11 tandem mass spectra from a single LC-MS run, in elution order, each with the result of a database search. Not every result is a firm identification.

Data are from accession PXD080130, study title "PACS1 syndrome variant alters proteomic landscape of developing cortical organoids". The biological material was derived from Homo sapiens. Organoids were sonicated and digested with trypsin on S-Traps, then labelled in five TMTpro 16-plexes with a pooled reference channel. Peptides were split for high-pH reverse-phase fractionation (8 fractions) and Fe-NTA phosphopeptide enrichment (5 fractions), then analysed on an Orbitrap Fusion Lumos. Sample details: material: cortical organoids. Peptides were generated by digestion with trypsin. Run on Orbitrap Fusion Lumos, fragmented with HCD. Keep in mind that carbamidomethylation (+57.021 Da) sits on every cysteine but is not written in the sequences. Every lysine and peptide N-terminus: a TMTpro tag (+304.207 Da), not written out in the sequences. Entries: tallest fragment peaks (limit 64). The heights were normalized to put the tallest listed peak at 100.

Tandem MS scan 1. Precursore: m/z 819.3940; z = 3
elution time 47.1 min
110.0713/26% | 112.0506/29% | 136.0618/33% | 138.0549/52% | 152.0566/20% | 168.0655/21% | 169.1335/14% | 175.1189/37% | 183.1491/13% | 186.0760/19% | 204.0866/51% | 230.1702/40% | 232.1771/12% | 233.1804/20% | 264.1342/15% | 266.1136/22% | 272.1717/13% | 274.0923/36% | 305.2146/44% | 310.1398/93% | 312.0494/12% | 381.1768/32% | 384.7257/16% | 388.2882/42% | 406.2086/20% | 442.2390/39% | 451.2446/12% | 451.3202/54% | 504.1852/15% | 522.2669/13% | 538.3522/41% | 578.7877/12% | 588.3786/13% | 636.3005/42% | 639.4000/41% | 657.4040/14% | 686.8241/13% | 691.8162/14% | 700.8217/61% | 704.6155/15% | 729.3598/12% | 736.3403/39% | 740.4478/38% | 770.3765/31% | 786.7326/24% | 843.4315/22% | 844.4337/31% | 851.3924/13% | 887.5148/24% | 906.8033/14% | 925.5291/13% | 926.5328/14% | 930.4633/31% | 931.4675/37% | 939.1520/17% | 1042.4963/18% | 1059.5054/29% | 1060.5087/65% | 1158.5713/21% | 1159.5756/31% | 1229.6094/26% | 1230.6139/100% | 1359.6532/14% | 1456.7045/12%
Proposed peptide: RTHS[Phospho]DASDDEAFTTSK (85%); alternatively RT[Phospho]HSDASDDEAFTTSK (10%); alternatively RTHSDAS[Phospho]DDEAFTTSK (5%)
Formula: C87[13C]14H161N24[15N]4O40P | Precursor mass error: +3.6 ppm
Identified fragments for the leading candidate:
ion	m/z
immonium H	110.0713
tag ion	305.2146
b4-H3PO4++	384.7257
b5-H3PO4++	442.2390
y1	451.3202
y2	538.3522
b8-H3PO4++	578.7877
b9-H3PO4++	636.3005
y3	639.4000
b10-H3PO4++	700.8217
y11-H2O++	729.3598
b11-H3PO4++	736.3403
y4	740.4478
p-H3PO4+++	786.7326
y5	887.5148

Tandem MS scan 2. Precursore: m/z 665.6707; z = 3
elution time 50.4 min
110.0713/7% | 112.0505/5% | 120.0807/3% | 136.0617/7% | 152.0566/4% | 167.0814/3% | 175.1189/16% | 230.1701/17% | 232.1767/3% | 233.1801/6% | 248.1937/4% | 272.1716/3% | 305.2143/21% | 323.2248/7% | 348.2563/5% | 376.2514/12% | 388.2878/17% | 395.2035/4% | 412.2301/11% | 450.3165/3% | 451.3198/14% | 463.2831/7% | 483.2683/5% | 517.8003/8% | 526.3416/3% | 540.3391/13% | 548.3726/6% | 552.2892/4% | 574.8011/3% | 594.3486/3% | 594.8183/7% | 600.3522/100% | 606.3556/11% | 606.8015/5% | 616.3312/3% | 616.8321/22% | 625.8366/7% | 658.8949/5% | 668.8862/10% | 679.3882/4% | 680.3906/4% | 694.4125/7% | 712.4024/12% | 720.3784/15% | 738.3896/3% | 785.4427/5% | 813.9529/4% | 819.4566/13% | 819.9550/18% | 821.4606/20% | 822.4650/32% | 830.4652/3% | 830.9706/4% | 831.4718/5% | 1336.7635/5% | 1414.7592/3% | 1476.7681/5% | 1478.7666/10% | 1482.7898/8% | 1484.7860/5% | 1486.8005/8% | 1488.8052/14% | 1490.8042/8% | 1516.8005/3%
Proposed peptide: ASPSKPAS[Phospho]APAS[Phospho]R (80%); alternatively ASPS[Phospho]KPASAPAS[Phospho]R (10%)
Identified fragments for the leading candidate:
ion	m/z
y1	175.1189
tag ion	305.2143
a1	348.2563
b1	376.2514
y4-H3PO4	412.2301
b2	463.2831
y5-H3PO4	483.2683
b5++	540.3391
y9-H3PO4++	625.8366
b8-H3PO4++	658.8949
b9-H3PO4++	694.4125
b8	1414.7592

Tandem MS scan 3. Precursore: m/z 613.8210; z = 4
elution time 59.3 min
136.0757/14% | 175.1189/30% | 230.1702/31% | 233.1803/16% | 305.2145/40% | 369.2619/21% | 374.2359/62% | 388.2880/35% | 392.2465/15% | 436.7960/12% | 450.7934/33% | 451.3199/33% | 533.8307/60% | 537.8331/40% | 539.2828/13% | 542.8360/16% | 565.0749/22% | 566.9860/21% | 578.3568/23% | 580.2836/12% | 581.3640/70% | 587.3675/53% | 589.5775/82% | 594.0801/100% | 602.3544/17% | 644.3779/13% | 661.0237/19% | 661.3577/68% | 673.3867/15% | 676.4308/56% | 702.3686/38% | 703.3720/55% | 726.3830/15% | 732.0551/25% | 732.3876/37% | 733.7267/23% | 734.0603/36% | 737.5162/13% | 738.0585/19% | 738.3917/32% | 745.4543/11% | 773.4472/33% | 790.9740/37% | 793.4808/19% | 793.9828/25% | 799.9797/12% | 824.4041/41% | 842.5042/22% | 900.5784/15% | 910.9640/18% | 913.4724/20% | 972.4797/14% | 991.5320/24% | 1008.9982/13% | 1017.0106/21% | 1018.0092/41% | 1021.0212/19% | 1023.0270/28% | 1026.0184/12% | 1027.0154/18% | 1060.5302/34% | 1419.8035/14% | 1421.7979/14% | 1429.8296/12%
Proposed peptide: S[Phospho]PGETSKPRPFAGGGYR (45%); alternatively SPGET[Phospho]SKPRPFAGGGYR (30%); alternatively SPGETS[Phospho]KPRPFAGGGYR (10%)
Identified fragments for the leading candidate:
ion	m/z
immonium Y	136.0757
y1	175.1189
tag ion	305.2145
y10++	539.2828
y6	580.2836
y16+++	661.0237
y8	824.4041
b14-NH3++	1021.0212
y10-NH3	1060.5302

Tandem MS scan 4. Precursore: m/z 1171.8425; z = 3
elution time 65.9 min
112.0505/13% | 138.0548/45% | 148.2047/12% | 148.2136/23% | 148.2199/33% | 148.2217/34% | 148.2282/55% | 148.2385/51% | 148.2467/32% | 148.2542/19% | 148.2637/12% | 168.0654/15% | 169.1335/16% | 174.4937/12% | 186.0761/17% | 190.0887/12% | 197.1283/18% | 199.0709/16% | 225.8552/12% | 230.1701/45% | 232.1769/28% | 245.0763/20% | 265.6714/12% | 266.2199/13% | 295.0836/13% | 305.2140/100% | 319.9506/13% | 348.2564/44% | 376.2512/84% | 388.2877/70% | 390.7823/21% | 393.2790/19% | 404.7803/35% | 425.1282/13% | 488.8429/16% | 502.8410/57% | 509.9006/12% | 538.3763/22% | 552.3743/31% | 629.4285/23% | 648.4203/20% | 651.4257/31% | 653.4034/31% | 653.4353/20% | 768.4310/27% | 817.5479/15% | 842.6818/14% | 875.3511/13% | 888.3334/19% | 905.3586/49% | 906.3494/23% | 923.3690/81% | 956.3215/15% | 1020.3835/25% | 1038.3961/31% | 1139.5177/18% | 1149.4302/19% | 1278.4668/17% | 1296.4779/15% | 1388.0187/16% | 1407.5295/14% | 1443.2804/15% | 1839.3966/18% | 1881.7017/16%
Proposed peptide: AKPVVSDDDS[Phospho]EEEQEEDRSGSGSEED (50%); alternatively AKPVVSDDDSEEEQEEDRSGSGS[Phospho]EED (10%); alternatively AKPVVSDDDSEEEQEEDRSGS[Phospho]GSEED (10%); alternatively AKPVVSDDDSEEEQEEDRS[Phospho]GSGSEED (10%)
Identified fragments for the leading candidate:
ion	m/z
y2-H2O	245.0763
tag ion	305.2140
a1	348.2564
b1	376.2512
b2++	404.7803
b4++	502.8410
b5++	552.3743
int(KPV)	629.4285
b7++	653.4034
b9++	768.4310
y9-H2O	905.3586
y9	923.3690
y10-H2O	1020.3835
y10	1038.3961
y11-H2O	1149.4302
y12-H2O	1278.4668
y12	1296.4779

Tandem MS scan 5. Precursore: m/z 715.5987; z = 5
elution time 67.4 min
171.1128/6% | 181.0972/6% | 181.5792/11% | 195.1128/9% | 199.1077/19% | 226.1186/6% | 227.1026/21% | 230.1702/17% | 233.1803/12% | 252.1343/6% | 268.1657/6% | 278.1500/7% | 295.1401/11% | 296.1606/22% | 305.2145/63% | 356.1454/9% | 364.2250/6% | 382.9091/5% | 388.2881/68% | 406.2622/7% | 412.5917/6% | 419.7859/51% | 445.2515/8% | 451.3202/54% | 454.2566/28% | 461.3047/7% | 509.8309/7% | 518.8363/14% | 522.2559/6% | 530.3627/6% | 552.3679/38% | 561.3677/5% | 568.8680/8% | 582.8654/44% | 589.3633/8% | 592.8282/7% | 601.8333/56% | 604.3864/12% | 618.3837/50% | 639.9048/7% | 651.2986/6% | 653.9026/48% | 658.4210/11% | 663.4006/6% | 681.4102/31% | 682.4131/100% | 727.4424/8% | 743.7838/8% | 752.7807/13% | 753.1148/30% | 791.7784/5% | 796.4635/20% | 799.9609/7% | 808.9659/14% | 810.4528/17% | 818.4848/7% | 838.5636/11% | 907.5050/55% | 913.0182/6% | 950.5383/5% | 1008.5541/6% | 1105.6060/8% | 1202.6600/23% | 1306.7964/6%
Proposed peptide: TKPTQAAGPSS[Phospho]PQKPPTPEETK (80%); alternatively TKPTQAAGPS[Phospho]SPQKPPTPEETK (20%)
Identified fragments for the leading candidate:
ion	m/z
int(PT-CO)	171.1128
int(PT-H2O)	181.0972
int(PP)	195.1128
int(PT)	199.1077
int(PQ)	226.1186
int(PE)	227.1026
int(PPT-H2O)	278.1500
int(PPT)	296.1606
tag ion	305.2145
int(PEE)	356.1454
b1	406.2622
b2++	419.7859
y5-H2O++	445.2515
y1	451.3202
y5++	454.2566
b4-H2O++	509.8309
b4++	518.8363
int(PPTPE)	522.2559
int(KP)	530.3627
y2	552.3679
int(QK)	561.3677
b5++	582.8654
y8-H2O++	592.8282
y8++	601.8333
b6++	618.3837
int(PPTPEE)	651.2986
b7++	653.9026
int(PQK)	658.4210
y3-H2O	663.4006
y3	681.4102
b8++	682.4131
b11-H3PO4++	808.9659
y4	810.4528
b2	838.5636
y5	907.5050
y6	1008.5541
y7	1105.6060
y8	1202.6600
b7	1306.7964

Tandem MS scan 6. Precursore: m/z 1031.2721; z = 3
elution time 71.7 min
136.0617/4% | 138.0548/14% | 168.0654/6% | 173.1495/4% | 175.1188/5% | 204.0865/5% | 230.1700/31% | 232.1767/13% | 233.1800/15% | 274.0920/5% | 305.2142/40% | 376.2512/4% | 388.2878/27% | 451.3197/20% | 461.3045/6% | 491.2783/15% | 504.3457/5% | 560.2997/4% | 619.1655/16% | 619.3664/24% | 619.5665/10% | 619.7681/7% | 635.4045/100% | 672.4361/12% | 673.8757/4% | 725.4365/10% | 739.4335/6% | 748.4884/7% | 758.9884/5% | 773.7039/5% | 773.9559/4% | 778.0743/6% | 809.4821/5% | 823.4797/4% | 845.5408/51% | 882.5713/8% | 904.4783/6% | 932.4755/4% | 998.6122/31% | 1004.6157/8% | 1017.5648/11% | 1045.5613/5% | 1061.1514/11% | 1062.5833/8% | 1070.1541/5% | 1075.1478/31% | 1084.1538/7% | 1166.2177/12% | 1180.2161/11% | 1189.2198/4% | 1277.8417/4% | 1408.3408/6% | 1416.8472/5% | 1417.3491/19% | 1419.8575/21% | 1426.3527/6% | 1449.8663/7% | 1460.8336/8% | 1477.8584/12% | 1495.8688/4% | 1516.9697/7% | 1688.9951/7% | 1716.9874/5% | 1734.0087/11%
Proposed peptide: ADS[Phospho]RESLKPAAKPLPSK (85%); alternatively ADSRES[Phospho]LKPAAKPLPSK (15%)
Formula: C110[13C]28H236N27[15N]8O40P | Precursor mass error: -0.1 ppm
Identified fragments for the leading candidate:
ion	m/z
tag ion	305.2142
b1	376.2512
y1	451.3197
b2	491.2783
int(AK)	504.3457
b3-H3PO4	560.2997
y3	635.4045
int(KPAA)	672.4361
b8-H3PO4++	739.4335
y4	748.4884
y9++	758.9884
b10-H3PO4++	823.4797
y5	845.5408
int(PAAKPL)	882.5713
b6-H3PO4	932.4755
p-H3PO4+++	998.6122
b7-H3PO4	1045.5613
b12-H3PO4++	1075.1478
b14-H3PO4++	1180.2161
y6	1277.8417
b8-H3PO4	1477.8584
y9	1516.9697
b11-H3PO4	1716.9874

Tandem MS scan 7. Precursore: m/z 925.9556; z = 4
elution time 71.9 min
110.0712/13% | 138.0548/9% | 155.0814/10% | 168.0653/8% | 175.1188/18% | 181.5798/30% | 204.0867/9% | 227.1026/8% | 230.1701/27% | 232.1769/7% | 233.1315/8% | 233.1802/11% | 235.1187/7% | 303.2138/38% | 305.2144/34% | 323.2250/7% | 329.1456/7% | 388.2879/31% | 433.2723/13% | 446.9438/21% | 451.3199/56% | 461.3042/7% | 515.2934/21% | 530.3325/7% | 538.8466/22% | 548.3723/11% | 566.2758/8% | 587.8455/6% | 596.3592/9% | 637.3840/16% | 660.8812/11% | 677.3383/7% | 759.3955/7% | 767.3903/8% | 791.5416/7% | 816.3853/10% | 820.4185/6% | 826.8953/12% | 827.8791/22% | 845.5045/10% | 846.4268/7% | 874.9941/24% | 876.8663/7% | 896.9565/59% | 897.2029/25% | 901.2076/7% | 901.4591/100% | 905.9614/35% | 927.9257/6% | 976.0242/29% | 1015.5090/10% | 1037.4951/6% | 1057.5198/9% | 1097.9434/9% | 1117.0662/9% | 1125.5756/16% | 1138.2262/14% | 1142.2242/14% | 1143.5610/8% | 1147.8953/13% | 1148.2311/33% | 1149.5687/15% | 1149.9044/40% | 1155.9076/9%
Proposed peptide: QGS[Phospho]AESYTSRPSDSDVSLEEDREALRK (80%); alternatively QGSAES[Phospho]YTSRPSDSDVSLEEDREALRK (5%); alternatively none of these (15%)
Identified fragments for the leading candidate:
ion	m/z
tag ion	305.2144
b1	433.2723
y1	451.3199
y6-NH3++	530.3325
y6++	538.8466
y7-NH3++	587.8455
y7++	596.3592
y8++	660.8812
b10-H3PO4++	677.3383
b5-H3PO4	759.3955
y4	791.5416
b13-H3PO4++	826.8953
b6-H3PO4	846.4268
y12++	874.9941
p-H3PO4++++	901.4591
b15-H3PO4++	927.9257
y14++	976.0242
y24+++	1015.5090
y17-NH3++	1117.0662
y17++	1125.5756

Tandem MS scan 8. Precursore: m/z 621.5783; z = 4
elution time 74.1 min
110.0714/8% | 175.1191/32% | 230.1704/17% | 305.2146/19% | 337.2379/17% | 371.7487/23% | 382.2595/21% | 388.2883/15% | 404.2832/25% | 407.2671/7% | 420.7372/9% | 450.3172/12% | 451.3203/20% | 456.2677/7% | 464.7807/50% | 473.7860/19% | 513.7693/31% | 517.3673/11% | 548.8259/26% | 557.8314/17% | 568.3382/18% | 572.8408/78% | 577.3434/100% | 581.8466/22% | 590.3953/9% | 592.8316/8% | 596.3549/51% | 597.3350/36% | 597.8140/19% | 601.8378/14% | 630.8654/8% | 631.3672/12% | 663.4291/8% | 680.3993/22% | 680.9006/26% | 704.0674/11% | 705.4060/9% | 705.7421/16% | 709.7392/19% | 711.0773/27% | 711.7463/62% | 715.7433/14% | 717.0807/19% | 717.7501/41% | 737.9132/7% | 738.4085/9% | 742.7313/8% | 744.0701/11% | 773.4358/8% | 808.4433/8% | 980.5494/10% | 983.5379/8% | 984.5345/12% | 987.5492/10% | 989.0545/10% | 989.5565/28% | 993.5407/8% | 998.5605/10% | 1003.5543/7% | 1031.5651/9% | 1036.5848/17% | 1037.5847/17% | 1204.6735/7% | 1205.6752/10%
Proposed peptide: VIRS[Phospho]ADVS[Phospho]PTTEGVKR (98%)
Formula: C88[13C]14H179N25[15N]4O37P2 | Precursor mass error: -0.1 ppm
Identified fragments:
ion	m/z
y1	175.1191
tag ion	305.2146
b3++	337.2379
b4-H3PO4++	371.7487
y4++	382.2595
b1	404.2832
b5-H3PO4++	407.2671
b4++	420.7372
b6-H3PO4++	464.7807
b6++	513.7693
b2	517.3673
y2-NH3	590.3953
y8++	596.3549
b8-H3PO4++	597.8140
y9-H3PO4++	630.8654
y9-H3PO4++ M+1	631.3672
y10-H3PO4++	680.3993
y10-H3PO4++ M+1	680.9006
y11-H3PO4++	737.9132
y11-H3PO4++ M+1	738.4085
y12-H3PO4++	773.4358

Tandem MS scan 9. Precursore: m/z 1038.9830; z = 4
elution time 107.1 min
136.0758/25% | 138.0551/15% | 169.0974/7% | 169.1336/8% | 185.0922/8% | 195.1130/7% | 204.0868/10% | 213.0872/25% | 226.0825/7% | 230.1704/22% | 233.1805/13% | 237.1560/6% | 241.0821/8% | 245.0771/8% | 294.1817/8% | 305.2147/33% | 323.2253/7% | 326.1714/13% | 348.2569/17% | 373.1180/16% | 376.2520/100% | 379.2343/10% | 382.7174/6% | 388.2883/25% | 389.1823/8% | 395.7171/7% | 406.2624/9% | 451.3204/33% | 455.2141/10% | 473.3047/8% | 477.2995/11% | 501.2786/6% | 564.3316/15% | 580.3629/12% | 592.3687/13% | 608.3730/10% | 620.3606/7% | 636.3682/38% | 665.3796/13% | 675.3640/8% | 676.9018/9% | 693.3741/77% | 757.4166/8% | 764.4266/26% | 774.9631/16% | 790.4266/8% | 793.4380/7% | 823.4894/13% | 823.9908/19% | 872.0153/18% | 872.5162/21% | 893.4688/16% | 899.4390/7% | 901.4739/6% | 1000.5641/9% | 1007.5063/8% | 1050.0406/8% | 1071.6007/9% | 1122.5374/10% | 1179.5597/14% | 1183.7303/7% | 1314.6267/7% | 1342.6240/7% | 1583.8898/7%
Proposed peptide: APYQENDGYCPDLELS[Phospho]DSEAESDGNKEK (90%); alternatively APYQENDGYCPDLELSDS[Phospho]EAESDGNKEK (5%)
Formula: C154[13C]21H270N37[15N]6O68PS | Precursor mass error: +1.3 ppm
Identified fragments for the leading candidate:
ion	m/z
immonium Y	136.0758
tag ion	305.2147
int(PDL)	326.1714
a1	348.2569
int(CPD)	373.1180
b1	376.2520
int(PYQ)	389.1823
y1	451.3204
int(PDLE)	455.2141
b2	473.3047
y2	580.3629
y5++	592.3687
a3	608.3730
b3	636.3682
b4	764.4266
y9++	793.4380
b5	893.4688
y11++	901.4739
b6	1007.5063
y14-H3PO4++	1050.0406
b7	1122.5374
b8	1179.5597
y5	1183.7303
a9	1314.6267
b9	1342.6240

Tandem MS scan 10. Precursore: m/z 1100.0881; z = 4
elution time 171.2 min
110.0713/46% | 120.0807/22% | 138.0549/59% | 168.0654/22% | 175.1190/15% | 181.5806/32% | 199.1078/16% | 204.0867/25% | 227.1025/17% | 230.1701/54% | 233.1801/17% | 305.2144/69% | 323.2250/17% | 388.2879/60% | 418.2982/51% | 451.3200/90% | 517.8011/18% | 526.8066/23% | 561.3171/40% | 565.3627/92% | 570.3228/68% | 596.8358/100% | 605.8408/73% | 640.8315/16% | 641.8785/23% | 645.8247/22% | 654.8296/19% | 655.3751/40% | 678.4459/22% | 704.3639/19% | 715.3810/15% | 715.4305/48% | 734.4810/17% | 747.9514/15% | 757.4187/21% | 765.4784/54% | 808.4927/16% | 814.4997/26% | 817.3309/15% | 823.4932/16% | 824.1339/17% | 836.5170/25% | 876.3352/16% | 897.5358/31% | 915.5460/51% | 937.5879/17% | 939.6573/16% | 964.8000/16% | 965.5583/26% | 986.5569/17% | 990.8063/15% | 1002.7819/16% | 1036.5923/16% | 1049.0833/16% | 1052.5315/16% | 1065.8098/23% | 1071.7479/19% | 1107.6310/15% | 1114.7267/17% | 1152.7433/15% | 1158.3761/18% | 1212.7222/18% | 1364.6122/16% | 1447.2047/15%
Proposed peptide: ILS[Phospho]DVTHSAVFGVPAS[Phospho]KSTQLLQAAAAEASLNK (35%); alternatively ILS[Phospho]DVTHSAVFGVPASKS[Phospho]TQLLQAAAAEASLNK (35%); alternatively ILS[Phospho]DVTHSAVFGVPASKST[Phospho]QLLQAAAAEASLNK (25%)
Identified fragments for the leading candidate:
ion	m/z
immonium H	110.0713
immonium F	120.0807
tag ion	305.2144
b1	418.2982
y1	451.3200
b7-H3PO4++	526.8066
y2	565.3627
b8-H3PO4++	570.3228
b9-H3PO4++	605.8408
b9-H2O++	645.8247
b9++	654.8296
b10-H3PO4++	655.3751
y3	678.4459
b10++	704.3639
b4-H3PO4	715.4305
b12-H3PO4++	757.4187
y4	765.4784
b5-H3PO4	814.4997
y5	836.5170
b6-H3PO4	915.5460
y6	965.5583
y7	1036.5923
y8	1107.6310

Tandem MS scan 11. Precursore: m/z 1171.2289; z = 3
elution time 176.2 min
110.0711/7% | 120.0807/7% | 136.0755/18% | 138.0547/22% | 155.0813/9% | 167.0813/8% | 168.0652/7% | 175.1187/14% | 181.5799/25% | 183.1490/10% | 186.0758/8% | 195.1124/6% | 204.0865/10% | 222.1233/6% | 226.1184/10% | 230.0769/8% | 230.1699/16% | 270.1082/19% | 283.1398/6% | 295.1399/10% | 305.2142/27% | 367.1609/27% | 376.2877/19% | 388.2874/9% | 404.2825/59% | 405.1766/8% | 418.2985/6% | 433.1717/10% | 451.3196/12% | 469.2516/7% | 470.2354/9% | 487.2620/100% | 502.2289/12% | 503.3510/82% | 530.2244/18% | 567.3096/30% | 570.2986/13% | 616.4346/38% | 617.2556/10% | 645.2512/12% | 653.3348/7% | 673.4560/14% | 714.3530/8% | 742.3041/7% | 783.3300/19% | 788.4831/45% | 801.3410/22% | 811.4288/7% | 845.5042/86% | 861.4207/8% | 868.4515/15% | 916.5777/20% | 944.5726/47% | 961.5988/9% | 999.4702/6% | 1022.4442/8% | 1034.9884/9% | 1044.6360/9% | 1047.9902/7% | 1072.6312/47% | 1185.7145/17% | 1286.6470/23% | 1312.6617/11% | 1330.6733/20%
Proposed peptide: VVLGDGVQLPPGDYSTT[Phospho]PGGTLFSTT[Phospho]PGGTR (35%); alternatively VVLGDGVQLPPGDY[Phospho]STTPGGTLFSTT[Phospho]PGGTR (15%); alternatively VVLGDGVQLPPGDYS[Phospho]TTPGGTLFSTT[Phospho]PGGTR (15%); alternatively VVLGDGVQLPPGDYST[Phospho]TPGGTLFSTT[Phospho]PGGTR (10%); alternatively none of these (25%)
Identified fragments for the leading candidate:
ion	m/z
immonium F	120.0807
immonium Y	136.0755
int(PG)	155.0813
y1	175.1187
int(PP)	195.1124
int(GDG)	230.0769
int(PGD)	270.1082
tag ion	305.2142
int(PPGD)	367.1609
a1	376.2877
b1	404.2825
int(PGDY)	433.1717
y5-H2O	469.2516
y5-NH3	470.2354
y5	487.2620
b2	503.3510
int(PPGDY)	530.2244
y6-H3PO4	570.2986
b3	616.4346
int(PPGDYS)	617.2556
b4	673.4560
b5	788.4831
b6	845.5042
a7	916.5777
b7	944.5726
a8	1044.6360
b8	1072.6312
b9	1185.7145
y14-H3PO4	1330.6733